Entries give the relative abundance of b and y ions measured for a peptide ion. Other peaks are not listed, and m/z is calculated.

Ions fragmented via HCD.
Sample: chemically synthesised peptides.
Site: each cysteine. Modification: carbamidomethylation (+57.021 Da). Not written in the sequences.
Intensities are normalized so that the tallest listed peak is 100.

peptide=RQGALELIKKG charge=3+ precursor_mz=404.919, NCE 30
productMz:171.5979; h:2; id:b3++
productMz:204.1343; h:28; id:y2+
productMz:207.1164; h:4; id:b4++
productMz:223.1603; h:4; id:y4++
productMz:279.7023; h:12; id:y5++
productMz:285.1670; h:3; id:b2+
productMz:328.1797; h:2; id:b6++
productMz:332.2292; h:34; id:y3+
productMz:342.1884; h:29; id:b3+
productMz:344.2236; h:3; id:y6++
productMz:400.7657; h:3; id:y7++
productMz:413.2256; h:100; id:b4+
productMz:445.3133; h:23; id:y4+
productMz:526.3096; h:58; id:b5+
productMz:558.3973; h:23; id:y5+
productMz:655.3522; h:45; id:b6+
productMz:687.4399; h:13; id:y6+
productMz:768.4363; h:6; id:b7+
productMz:800.5240; h:1; id:y7+

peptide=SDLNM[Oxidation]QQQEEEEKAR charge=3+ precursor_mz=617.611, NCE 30
productMz:175.1190; h:10; id:y1+
productMz:203.0663; h:34; id:b2+
productMz:246.1561; h:15; id:y2+
productMz:316.1503; h:15; id:b3+
productMz:316.6718; h:2; id:y5++
productMz:374.2510; h:14; id:y3+
productMz:381.1931; h:8; id:y6++
productMz:430.1932; h:6; id:b4+
productMz:445.7143; h:9; id:y7++
productMz:503.2936; h:15; id:y4+
productMz:509.7436; h:12; id:y8++
productMz:573.7729; h:22; id:y9++
productMz:577.2286; h:8; id:b5+
productMz:632.3362; h:22; id:y5+
productMz:637.8022; h:28; id:y10++
productMz:705.2872; h:3; id:b6+
productMz:711.3199; h:68; id:y11++
productMz:761.3788; h:25; id:y6+
productMz:768.3414; h:100; id:y12++
productMz:824.8834; h:31; id:y13++
productMz:833.3458; h:3; id:b7+
productMz:882.3969; h:4; id:y14++
productMz:890.4214; h:28; id:y7+
productMz:1018.4800; h:18; id:y8+
productMz:1146.5386; h:12; id:y9+
productMz:1274.5972; h:6; id:y10+

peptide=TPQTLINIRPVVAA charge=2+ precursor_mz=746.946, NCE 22
productMz:456.2816; h:50; id:y5+
productMz:612.3828; h:100; id:y6+
productMz:654.3821; h:25; id:b6+
productMz:666.9036; h:75; id:b12++
productMz:702.4221; h:75; id:b13++
productMz:725.4669; h:25; id:y7+
productMz:839.5098; h:100; id:y8+
productMz:952.5938; h:50; id:y9+
productMz:1037.6102; h:25; id:b9+

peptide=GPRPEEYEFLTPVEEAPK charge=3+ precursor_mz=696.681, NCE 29
productMz:147.1128; h:12; id:y1+
productMz:155.0815; h:2; id:b2+
productMz:244.1656; h:16; id:y2+
productMz:311.1826; h:3; id:b3+
productMz:315.2027; h:5; id:y3+
productMz:385.2082; h:38; id:y7++
productMz:415.1956; h:6; id:b7++
productMz:435.7320; h:19; id:y8++
productMz:444.2453; h:5; id:y4+
productMz:479.7169; h:18; id:b8++
productMz:553.2511; h:33; id:b9++
productMz:573.2878; h:10; id:y5+
productMz:609.7931; h:12; id:b10++
productMz:660.3170; h:24; id:b11++
productMz:666.3206; h:19; id:b6+
productMz:672.3563; h:12; id:y6+
productMz:769.4091; h:100; id:y7+
productMz:822.8989; h:2; id:b14++
productMz:829.3839; h:13; id:b7+
productMz:870.4567; h:51; id:y8+
productMz:958.4265; h:49; id:b8+
productMz:983.5408; h:13; id:y9+
productMz:1105.4949; h:37; id:b9+
productMz:1130.6093; h:8; id:y10+
productMz:1218.5790; h:11; id:b10+
productMz:1319.6266; h:7; id:b11+

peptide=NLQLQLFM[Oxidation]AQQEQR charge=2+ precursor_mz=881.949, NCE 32
productMz:175.1190; h:16; id:y1+
productMz:228.1343; h:35; id:b2+
productMz:303.1775; h:26; id:y2+
productMz:356.1928; h:100; id:b3+
productMz:432.2201; h:19; id:y3+
productMz:469.2769; h:28; id:b4+
productMz:527.2427; h:2; id:y8++
productMz:560.2787; h:24; id:y4+
productMz:597.3355; h:8; id:b5+
productMz:688.3373; h:22; id:y5+
productMz:704.3561; h:1; id:y11++
productMz:710.4196; h:6; id:b6+
productMz:759.3744; h:48; id:y6+
productMz:857.4880; h:2; id:b7+
productMz:906.4098; h:27; id:y7+
productMz:1053.4781; h:48; id:y8+
productMz:1075.5604; h:1; id:b9+
productMz:1166.5623; h:33; id:y9+
productMz:1294.6208; h:32; id:y10+
productMz:1407.7050; h:21; id:y11+
productMz:1535.7634; h:6; id:y12+

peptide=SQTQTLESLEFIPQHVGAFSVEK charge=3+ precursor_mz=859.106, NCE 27
productMz:147.1128; h:3; id:y1+
productMz:216.0979; h:64; id:b2+
productMz:276.1554; h:5; id:y2+
productMz:317.1456; h:14; id:b3+
productMz:375.2238; h:2; id:y3+
productMz:445.2041; h:5; id:b4+
productMz:462.2558; h:6; id:y4+
productMz:487.2587; h:5; id:y9++
productMz:546.2518; h:5; id:b5+
productMz:551.2880; h:1; id:y10++
productMz:599.8144; h:60; id:y11++
productMz:609.3243; h:4; id:y5+
productMz:656.3564; h:9; id:y12++
productMz:659.3359; h:3; id:b6+
productMz:680.3614; h:2; id:y6+
productMz:729.8906; h:8; id:y13++
productMz:737.3828; h:18; id:y7+
productMz:788.3785; h:2; id:b7+
productMz:794.4119; h:11; id:y14++
productMz:836.4512; h:8; id:y8+
productMz:850.9540; h:10; id:y15++
productMz:894.4700; h:25; id:y16++
productMz:958.9913; h:33; id:y17++
productMz:973.5101; h:11; id:y9+
productMz:988.4946; h:1; id:b9+
productMz:1015.5333; h:26; id:y18++
productMz:1057.5312; h:4; id:b19++
productMz:1066.0571; h:35; id:y19++
productMz:1101.5687; h:3; id:y10+
productMz:1117.5371; h:2; id:b10+
productMz:1130.0864; h:15; id:y20++
productMz:1180.6102; h:36; id:y21++
productMz:1198.6215; h:100; id:y11+
productMz:1311.7056; h:10; id:y12+
productMz:1458.7739; h:8; id:y13+
productMz:1587.8165; h:5; id:y14+
productMz:1787.9326; h:1; id:y16+

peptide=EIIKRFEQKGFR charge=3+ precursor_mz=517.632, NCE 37
productMz:175.1190; h:12; id:y1+
productMz:243.1339; h:6; id:b2+
productMz:254.1555; h:2; id:y4++
productMz:322.1874; h:3; id:y2+
productMz:379.2088; h:23; id:y3+
productMz:507.3038; h:13; id:y4+
productMz:534.2909; h:16; id:y8++
productMz:598.3384; h:55; id:y9++
productMz:635.3624; h:9; id:y5+
productMz:654.8804; h:100; id:y10++
productMz:711.4224; h:9; id:y11++
productMz:764.4050; h:4; id:y6+
productMz:911.4734; h:8; id:y7+
productMz:916.5251; h:1; id:b7+

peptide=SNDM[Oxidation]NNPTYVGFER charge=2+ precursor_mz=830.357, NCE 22
productMz:175.1190; h:9; id:y1+
productMz:202.0822; h:2; id:b2+
productMz:304.1616; h:12; id:y2+
productMz:317.1092; h:5; id:b3+
productMz:451.2299; h:7; id:y3+
productMz:464.1446; h:9; id:b4+
productMz:508.2514; h:100; id:y4+
productMz:578.1875; h:8; id:b5+
productMz:607.3198; h:59; id:y5+
productMz:672.3061; h:8; id:y11++
productMz:692.2304; h:32; id:b6+
productMz:729.8195; h:14; id:y12++
productMz:770.3832; h:20; id:y6+
productMz:786.8410; h:1; id:y13++
productMz:789.2832; h:1; id:b7+
productMz:871.4308; h:5; id:y7+
productMz:890.3309; h:4; id:b8+
productMz:968.4836; h:77; id:y8+
productMz:1053.3942; h:9; id:b9+
productMz:1082.5265; h:12; id:y9+
productMz:1152.4626; h:14; id:b10+
productMz:1196.5695; h:8; id:y10+
productMz:1209.4841; h:1; id:b11+
productMz:1343.6049; h:2; id:y11+
productMz:1356.5525; h:2; id:b12+
productMz:1485.5951; h:1; id:b13+

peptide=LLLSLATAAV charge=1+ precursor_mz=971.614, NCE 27
productMz:189.1234; h:9; id:y2+
productMz:227.1754; h:35; id:b2+
productMz:340.2595; h:23; id:b3+
productMz:361.2082; h:10; id:y4+
productMz:427.2915; h:100; id:b4+
productMz:540.3755; h:44; id:b5+
productMz:545.3293; h:10; id:y6+
productMz:611.4127; h:49; id:b6+
productMz:712.4603; h:33; id:b7+
productMz:745.4454; h:42; id:y8+
productMz:783.4974; h:50; id:b8+
productMz:854.5346; h:41; id:b9+

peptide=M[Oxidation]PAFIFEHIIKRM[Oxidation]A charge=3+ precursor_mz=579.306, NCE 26
productMz:237.0903; h:4; id:y2+
productMz:245.0954; h:56; id:b2+
productMz:316.1326; h:36; id:b3+
productMz:374.2309; h:10; id:y6++
productMz:393.1915; h:8; id:y3+
productMz:442.7604; h:32; id:y7++
productMz:495.2311; h:28; id:b8++
productMz:507.2817; h:9; id:y8++
productMz:521.2864; h:19; id:y4+
productMz:580.8159; h:100; id:y9++
productMz:634.3705; h:44; id:y5+
productMz:637.3579; h:49; id:y10++
productMz:710.8921; h:71; id:y11++
productMz:746.4106; h:62; id:y12++
productMz:794.9371; h:40; id:y13++
productMz:852.3961; h:8; id:b7+
productMz:884.5135; h:6; id:y7+
productMz:989.4550; h:4; id:b8+

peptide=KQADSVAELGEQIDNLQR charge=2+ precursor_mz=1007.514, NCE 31
productMz:175.1190; h:34; id:y1+
productMz:257.1608; h:24; id:b2+
productMz:303.1775; h:11; id:y2+
productMz:328.1979; h:11; id:b3+
productMz:443.2249; h:32; id:b4+
productMz:530.3045; h:72; id:y4+
productMz:629.3253; h:23; id:b6+
productMz:645.3315; h:19; id:y5+
productMz:700.3624; h:11; id:b7+
productMz:829.4050; h:26; id:b8+
productMz:886.4741; h:23; id:y7+
productMz:942.4891; h:16; id:b9+
productMz:999.5106; h:21; id:b10+
productMz:1015.5167; h:14; id:y8+
productMz:1072.5382; h:95; id:y9+
productMz:1185.6222; h:60; id:y10+
productMz:1314.6648; h:47; id:y11+
productMz:1369.6958; h:11; id:b13+
productMz:1385.7019; h:100; id:y12+
productMz:1484.7228; h:24; id:b14+
productMz:1571.8024; h:41; id:y14+
productMz:1686.8293; h:28; id:y15+
productMz:1757.8665; h:41; id:y16+

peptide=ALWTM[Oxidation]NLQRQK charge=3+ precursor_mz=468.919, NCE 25
productMz:185.1284; h:9; id:b2+
productMz:467.2504; h:4; id:y7++
productMz:517.7742; h:21; id:y8++
productMz:559.3311; h:2; id:y4+
productMz:610.8138; h:100; id:y9++
productMz:667.3559; h:5; id:y10++

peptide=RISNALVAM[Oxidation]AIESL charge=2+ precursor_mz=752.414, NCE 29
productMz:132.1019; h:20; id:y1+
productMz:219.1339; h:38; id:y2+
productMz:270.1924; h:2; id:b2+
productMz:348.1765; h:14; id:y3+
productMz:357.2245; h:2; id:b3+
productMz:377.7321; h:12; id:b7++
productMz:413.2507; h:47; id:b8++
productMz:461.2606; h:3; id:y4+
productMz:471.2674; h:3; id:b4+
productMz:486.7684; h:100; id:b9++
productMz:522.2869; h:70; id:b10++
productMz:542.3045; h:7; id:b5+
productMz:578.8290; h:10; id:b11++
productMz:643.3503; h:4; id:b12++
productMz:655.3886; h:25; id:b6+
productMz:679.3331; h:2; id:y6+
productMz:686.8663; h:2; id:b13++
productMz:750.3702; h:4; id:y7+
productMz:754.4570; h:58; id:b7+
productMz:825.4941; h:26; id:b8+
productMz:972.5295; h:20; id:b9+
productMz:1043.5667; h:45; id:b10+
productMz:1156.6506; h:27; id:b11+
productMz:1285.6932; h:13; id:b12+

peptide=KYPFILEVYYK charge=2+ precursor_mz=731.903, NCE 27
productMz:147.1128; h:5; id:y1+
productMz:292.1656; h:36; id:b2+
productMz:310.1761; h:7; id:y2+
productMz:473.2395; h:5; id:y3+
productMz:572.3079; h:7; id:y4+
productMz:586.3235; h:59; id:y9++
productMz:649.3708; h:2; id:b5+
productMz:667.8552; h:21; id:y10++
productMz:701.3505; h:7; id:y5+
productMz:814.4345; h:14; id:y6+
productMz:891.4974; h:2; id:b7+
productMz:927.5186; h:13; id:y7+
productMz:990.5659; h:3; id:b8+
productMz:1074.5870; h:10; id:y8+
productMz:1153.6292; h:5; id:b9+
productMz:1171.6398; h:100; id:y9+
productMz:1316.6925; h:2; id:b10+
productMz:1334.7031; h:12; id:y10+